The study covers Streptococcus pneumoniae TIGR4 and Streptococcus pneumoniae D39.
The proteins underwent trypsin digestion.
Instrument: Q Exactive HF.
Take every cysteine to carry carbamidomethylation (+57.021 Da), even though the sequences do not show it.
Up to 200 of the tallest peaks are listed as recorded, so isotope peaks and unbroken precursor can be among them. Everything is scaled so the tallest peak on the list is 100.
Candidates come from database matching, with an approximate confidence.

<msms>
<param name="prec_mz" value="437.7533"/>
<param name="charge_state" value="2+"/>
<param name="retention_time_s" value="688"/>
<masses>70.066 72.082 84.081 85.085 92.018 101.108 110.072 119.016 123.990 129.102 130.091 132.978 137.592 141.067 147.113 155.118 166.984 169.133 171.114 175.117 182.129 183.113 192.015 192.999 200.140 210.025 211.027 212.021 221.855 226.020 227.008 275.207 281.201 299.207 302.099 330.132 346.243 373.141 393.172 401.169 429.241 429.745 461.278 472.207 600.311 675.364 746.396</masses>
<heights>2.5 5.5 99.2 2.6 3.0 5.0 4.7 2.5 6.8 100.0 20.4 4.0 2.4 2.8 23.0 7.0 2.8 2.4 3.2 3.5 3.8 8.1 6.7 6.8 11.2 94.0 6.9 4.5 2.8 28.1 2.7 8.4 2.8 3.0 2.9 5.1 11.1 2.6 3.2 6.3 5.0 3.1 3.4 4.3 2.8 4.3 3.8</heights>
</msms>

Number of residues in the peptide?
The peptide is 8 residues long.

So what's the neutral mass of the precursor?
The expression (m/z − 1.00728) × 2 evaluates to 873.492 Da.

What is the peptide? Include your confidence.
KAVDDAKK
Assignment confidence: confident, 99%

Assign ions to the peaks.
y1 (147.113), y2 (275.207), y3 (346.243), y4 (461.278), y6 (675.364), y7 (746.396), b2 (200.140), b3 (299.207), b6 (600.311), y1-H2O (129.102), b2-H2O (182.129), b2-NH3 (183.113), b3-H2O (281.201), a1 (101.108), parent-NH3++ (429.241), immonium V (72.082), immonium K-NH3 (84.081), immonium K-NH3 iso1 (85.085), parent-NH3++ iso1 (429.745)

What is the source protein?
Small ribosomal subunit protein uS5 (rpsE, Q04ML9, Streptococcus pneumoniae), residues 61 to 68.

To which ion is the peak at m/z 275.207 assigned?
For m/z 275.207, the assignment is y2: the last 2 residues (KK), charge 1+.

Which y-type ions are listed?
y1, y2, y3, y4, y6 and y7.

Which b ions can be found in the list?
b2, b3 and b6.